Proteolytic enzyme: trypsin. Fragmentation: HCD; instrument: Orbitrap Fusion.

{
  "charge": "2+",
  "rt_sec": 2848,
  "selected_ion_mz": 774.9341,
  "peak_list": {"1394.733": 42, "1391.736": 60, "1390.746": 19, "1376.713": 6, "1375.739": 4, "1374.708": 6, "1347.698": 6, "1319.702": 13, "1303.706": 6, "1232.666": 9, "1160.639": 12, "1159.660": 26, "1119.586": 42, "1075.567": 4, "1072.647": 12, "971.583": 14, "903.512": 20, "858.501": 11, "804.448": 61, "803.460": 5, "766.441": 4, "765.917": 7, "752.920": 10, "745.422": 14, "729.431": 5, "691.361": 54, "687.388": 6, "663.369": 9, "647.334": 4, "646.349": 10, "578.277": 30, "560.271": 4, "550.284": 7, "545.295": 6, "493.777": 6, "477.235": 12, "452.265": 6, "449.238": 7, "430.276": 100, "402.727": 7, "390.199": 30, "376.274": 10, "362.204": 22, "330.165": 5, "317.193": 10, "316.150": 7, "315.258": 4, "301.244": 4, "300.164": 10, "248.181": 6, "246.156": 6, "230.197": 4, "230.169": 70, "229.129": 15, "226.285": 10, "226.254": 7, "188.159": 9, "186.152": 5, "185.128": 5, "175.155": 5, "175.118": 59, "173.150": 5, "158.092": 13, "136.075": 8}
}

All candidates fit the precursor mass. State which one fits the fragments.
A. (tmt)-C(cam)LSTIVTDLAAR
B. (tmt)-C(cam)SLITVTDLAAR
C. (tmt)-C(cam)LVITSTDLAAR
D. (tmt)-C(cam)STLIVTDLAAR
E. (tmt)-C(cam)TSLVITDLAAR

Pick D, (tmt)-C(cam)STLIVTDLAAR. Count of matched b and y ions: 16 for A, 16 for B, 12 for C, 19 for D and 16 for E.

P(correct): 0.99
Ion assignments:
y4+ 430.28
cleaved tag 230.17
b5+ 804.45
y1+ 175.12
b4+ 691.36
b8+ 1119.59
b1+ 390.20
b3+ 578.28
y11+ 1159.66
a1+ 362.20
b6+ 903.51
y2-NH3+ 229.13
y9+ 971.58
y7+ 745.42
y1-NH3+ 158.09
b2+ 477.24
y8+ 858.50
y6+ 646.35
y3+ 317.19
y3-NH3+ 300.16
a4+ 663.37
b9+ 1232.67
a2+ 449.24
a3+ 550.28
internal VTD 316.15
prec-H2O++ 765.92
y5+ 545.30
b10+ 1303.71
y2+ 246.16
internal TDL 330.17
internal LA 185.13
b3-H2O+ 560.27